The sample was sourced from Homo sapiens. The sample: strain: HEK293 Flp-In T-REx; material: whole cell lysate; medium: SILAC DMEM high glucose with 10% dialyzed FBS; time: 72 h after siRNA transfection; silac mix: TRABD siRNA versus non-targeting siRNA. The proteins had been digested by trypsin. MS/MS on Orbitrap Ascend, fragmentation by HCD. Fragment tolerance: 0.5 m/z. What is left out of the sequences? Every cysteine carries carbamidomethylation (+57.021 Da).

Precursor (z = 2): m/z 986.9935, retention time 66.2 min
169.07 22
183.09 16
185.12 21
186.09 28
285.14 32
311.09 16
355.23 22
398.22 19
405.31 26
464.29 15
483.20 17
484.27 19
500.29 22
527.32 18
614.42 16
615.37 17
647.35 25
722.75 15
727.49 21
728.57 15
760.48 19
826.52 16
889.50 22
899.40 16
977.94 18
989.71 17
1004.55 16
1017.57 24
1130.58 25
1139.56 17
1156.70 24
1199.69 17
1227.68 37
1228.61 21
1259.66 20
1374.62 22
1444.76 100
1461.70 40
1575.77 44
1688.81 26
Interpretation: GQVLNSDELQELYEGLR[+10.0083] (confidence 99%)
PTMs: a heavy SILAC label on R17
Elemental formula: C78[13C]6H135N19[15N]4O31
Precursor error: -2.7 ppm
Share of listed intensity explained: 60%
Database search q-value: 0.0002
Precursor neutral mass: 1971.972 Da
Assigned peaks:
b2-NH3 169.07
y1 185.12
b2 186.09
b3 285.14
y3 355.23
b4 398.22
y4 484.27
y8-H2O^2 500.29
y5 647.35
y6 760.48
y7 889.50
p-H2O^2 977.94
y8 1017.57
y9 1130.58
y10 1259.66
y11 1374.62
y12-NH3 1444.76
y12 1461.70
y13 1575.77
y14 1688.81